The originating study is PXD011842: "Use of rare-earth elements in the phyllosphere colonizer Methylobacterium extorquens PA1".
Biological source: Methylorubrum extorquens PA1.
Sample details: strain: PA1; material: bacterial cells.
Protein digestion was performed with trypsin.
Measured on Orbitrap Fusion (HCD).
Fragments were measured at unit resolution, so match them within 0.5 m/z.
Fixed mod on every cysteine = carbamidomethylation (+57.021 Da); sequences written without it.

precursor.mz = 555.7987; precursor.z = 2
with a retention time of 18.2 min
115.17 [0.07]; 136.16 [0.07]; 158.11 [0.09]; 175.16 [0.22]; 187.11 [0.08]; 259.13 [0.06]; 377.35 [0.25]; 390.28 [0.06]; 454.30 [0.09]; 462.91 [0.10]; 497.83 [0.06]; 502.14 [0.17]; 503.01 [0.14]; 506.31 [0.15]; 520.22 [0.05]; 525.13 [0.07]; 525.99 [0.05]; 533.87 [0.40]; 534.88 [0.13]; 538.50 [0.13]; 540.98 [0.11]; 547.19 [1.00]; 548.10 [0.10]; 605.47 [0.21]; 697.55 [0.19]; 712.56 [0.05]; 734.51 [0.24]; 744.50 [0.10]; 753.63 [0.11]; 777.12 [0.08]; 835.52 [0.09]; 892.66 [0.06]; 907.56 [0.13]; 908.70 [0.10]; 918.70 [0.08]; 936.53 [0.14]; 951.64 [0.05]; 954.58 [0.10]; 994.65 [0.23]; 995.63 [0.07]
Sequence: VSYRVETTR 99%
Elemental formula: C47H79N15O16; Calculated mass: 1109.5829 Da; Explained intensity: 60%; Cleavages seen: 4 of 8; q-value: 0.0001; Species: Methylorubrum extorquens
Identified fragments: 547.19 -> precursor-H2O^2+ | 377.35 -> y3 | 734.51 -> b6 | 994.65 -> y8-NH3 | 175.16 -> y1 | 605.47 -> b5 or y5 | 506.31 -> y4 or b4 | 936.53 -> b8 | 907.56 -> y7-NH3 | 744.50 -> y6-NH3 | 462.91 -> y7^2+ | 908.70 -> y7-NH3 isotope | 158.11 -> y1-NH3 | 835.52 -> b7 | 187.11 -> b2 | 918.70 -> b8-H2O | 136.16 -> imm Y | 995.63 -> y8-NH3 isotope | 259.13 -> y2-NH3